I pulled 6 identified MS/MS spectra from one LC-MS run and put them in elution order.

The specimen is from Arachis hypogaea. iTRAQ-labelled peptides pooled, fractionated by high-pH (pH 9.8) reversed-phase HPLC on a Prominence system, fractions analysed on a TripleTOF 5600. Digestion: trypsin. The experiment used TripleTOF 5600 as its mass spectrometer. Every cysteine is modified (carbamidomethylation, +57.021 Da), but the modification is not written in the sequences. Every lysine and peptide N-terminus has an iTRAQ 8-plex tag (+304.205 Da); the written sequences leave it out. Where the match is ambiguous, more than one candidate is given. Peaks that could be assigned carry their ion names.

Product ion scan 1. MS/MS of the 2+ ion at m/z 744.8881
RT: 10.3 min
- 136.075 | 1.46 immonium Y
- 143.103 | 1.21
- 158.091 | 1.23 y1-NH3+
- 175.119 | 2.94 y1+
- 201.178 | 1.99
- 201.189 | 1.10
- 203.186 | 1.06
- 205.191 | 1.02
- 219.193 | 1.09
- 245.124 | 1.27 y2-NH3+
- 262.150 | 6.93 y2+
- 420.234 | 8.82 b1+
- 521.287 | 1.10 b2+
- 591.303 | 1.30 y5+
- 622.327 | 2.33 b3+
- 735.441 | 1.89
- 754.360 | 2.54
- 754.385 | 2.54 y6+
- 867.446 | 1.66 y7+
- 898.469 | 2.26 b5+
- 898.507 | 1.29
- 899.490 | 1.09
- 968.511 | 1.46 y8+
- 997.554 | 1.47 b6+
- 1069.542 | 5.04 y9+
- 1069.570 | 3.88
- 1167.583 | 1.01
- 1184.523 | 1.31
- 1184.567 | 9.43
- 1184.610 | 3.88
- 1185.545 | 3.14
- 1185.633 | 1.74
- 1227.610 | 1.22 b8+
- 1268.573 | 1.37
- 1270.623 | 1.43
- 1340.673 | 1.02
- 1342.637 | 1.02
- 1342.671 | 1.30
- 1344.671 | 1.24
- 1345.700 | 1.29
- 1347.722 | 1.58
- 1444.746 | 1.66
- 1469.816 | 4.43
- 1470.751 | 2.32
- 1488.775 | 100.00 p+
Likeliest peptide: DTTIYVTESR
Conf.: confident
Also possible: none
Explained intensity: 71%
Bond coverage: 8 of 9

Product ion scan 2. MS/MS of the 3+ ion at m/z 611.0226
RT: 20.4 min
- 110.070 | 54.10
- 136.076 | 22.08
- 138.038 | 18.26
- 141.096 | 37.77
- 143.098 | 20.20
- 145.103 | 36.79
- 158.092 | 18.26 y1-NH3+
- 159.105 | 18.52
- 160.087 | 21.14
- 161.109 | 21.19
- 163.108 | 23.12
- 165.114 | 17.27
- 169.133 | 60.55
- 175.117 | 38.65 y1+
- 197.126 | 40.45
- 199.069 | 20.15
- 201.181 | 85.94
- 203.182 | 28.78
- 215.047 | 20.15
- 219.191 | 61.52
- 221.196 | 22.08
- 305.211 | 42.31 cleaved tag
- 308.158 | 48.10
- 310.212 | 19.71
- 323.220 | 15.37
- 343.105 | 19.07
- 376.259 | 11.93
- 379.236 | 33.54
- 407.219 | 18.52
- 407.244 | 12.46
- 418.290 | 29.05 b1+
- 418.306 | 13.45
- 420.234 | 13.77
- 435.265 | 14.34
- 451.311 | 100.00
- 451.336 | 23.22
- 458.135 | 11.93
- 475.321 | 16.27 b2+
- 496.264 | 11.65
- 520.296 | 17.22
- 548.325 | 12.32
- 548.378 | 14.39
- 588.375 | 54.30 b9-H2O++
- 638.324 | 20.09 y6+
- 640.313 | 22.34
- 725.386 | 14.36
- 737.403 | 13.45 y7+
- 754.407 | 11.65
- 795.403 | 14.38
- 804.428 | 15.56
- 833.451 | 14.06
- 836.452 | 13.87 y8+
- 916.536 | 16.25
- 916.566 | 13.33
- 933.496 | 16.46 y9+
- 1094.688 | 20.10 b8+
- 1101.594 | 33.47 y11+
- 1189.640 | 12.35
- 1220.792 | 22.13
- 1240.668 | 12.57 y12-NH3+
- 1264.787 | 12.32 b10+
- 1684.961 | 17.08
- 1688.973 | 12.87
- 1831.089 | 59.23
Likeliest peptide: LGVRPAPVVASFSAR
Conf.: confident
Also possible: none
Explained intensity: 21%
Bond coverage: 9 of 14

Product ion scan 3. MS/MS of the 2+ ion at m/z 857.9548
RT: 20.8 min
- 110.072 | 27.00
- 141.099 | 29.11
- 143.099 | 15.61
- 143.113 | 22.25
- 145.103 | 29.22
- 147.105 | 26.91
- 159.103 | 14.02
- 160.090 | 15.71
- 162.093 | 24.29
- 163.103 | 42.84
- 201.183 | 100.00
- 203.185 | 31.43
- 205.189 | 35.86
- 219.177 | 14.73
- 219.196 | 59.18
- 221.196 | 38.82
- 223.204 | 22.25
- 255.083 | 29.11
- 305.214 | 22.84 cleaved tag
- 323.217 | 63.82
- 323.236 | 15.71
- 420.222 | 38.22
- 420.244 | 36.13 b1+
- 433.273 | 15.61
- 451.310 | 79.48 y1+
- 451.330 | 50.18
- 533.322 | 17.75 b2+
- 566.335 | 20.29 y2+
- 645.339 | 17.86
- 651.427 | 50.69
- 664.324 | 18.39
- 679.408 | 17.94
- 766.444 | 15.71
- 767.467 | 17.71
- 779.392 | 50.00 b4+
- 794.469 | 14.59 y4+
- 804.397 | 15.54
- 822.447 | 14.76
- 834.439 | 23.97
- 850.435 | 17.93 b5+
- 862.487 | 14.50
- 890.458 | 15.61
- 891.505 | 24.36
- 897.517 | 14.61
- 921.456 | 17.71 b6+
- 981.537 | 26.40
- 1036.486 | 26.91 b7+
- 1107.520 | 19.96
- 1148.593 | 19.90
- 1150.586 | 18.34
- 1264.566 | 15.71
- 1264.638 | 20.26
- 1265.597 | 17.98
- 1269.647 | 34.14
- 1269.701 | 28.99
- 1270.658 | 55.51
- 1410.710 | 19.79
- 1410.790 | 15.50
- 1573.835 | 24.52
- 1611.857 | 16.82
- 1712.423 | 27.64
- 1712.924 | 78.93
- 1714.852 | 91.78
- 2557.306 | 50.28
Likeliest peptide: DLMDAADIDK
Conf.: fairly confident
Also possible: none
Explained intensity: 16%
Bond coverage: 8 of 9

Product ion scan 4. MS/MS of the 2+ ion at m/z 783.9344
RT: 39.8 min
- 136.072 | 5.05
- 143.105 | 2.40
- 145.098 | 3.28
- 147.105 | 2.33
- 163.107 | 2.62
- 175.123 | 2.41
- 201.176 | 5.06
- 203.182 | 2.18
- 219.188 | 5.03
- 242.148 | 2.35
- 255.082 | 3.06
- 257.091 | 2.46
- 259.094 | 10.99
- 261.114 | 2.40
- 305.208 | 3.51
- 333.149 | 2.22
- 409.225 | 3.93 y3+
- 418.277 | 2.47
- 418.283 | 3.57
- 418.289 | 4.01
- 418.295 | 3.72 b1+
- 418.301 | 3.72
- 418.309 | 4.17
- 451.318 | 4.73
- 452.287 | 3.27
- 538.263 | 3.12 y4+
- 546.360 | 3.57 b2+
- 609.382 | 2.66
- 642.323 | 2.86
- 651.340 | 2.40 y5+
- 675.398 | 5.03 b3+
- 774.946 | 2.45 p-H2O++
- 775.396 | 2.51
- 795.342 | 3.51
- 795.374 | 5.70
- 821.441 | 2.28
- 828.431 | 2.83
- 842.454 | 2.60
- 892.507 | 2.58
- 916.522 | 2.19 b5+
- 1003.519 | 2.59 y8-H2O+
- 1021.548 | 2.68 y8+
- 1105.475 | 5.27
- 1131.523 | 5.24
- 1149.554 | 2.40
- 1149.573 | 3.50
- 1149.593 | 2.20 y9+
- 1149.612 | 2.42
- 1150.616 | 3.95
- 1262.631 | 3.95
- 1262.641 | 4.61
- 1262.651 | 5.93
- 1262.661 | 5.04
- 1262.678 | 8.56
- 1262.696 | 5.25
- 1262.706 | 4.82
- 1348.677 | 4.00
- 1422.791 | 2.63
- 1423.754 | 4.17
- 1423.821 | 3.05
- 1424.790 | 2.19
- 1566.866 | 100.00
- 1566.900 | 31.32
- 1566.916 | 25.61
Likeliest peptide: LQELQIEFSR
Conf.: fairly confident
Also possible: none
Explained intensity: 9%
Bond coverage: 6 of 9

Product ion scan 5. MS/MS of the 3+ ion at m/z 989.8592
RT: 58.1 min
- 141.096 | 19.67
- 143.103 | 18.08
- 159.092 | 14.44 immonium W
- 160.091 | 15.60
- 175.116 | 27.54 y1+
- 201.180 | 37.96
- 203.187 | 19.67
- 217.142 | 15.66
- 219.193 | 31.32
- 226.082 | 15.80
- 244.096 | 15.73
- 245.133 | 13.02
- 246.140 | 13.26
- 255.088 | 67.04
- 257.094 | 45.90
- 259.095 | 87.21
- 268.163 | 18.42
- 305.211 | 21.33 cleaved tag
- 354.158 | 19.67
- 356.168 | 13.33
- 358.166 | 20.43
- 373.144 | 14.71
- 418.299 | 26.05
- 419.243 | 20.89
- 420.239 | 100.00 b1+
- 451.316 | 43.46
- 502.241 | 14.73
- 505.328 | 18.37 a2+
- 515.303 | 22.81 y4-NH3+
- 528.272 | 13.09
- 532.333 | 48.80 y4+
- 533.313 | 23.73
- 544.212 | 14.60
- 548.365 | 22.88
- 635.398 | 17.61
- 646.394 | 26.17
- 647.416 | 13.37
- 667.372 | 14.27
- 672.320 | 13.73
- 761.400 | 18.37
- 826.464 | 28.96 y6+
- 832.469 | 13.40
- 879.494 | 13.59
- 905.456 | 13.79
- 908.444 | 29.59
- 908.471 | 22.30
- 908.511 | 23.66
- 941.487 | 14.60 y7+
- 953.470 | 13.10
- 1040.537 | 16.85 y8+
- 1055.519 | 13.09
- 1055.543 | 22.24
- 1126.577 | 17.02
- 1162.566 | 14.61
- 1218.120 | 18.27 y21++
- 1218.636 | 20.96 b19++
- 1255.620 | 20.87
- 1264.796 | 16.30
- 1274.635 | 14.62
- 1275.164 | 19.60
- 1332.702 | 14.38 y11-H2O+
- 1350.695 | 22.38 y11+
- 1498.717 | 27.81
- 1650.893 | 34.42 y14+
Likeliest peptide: DIIWGIGEESGRPNVVDFFPFLR
Conf.: fairly confident
Also possible: none
Explained intensity: 28%
Bond coverage: 9 of 22

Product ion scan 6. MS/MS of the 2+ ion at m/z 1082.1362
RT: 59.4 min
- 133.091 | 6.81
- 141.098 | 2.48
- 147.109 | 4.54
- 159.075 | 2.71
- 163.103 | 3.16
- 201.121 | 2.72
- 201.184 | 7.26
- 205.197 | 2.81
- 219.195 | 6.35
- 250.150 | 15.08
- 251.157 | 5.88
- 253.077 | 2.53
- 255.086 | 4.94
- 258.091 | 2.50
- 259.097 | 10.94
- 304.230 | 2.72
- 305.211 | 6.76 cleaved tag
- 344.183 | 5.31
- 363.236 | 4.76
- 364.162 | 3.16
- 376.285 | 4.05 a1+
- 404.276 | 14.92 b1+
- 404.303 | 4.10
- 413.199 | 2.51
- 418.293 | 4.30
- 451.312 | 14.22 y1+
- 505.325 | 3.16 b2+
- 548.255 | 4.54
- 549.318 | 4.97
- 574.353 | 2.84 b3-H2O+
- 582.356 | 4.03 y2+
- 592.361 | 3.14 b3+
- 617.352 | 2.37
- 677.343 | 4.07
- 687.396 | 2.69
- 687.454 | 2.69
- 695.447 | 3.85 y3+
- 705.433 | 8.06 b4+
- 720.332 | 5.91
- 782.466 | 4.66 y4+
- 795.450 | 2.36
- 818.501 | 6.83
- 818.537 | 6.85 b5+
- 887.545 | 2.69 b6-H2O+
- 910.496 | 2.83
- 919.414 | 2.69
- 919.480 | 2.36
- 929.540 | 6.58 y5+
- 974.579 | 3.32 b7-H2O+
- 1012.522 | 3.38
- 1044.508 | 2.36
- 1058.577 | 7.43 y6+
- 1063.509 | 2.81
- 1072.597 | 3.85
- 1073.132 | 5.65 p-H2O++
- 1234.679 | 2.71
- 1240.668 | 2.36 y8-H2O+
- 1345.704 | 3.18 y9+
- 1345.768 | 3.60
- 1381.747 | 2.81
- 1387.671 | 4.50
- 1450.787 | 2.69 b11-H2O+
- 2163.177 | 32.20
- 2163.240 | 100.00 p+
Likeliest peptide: VTSLLSSLEFSIMK
Conf.: confident
Also possible: none
Explained intensity: 50%
Bond coverage: 11 of 13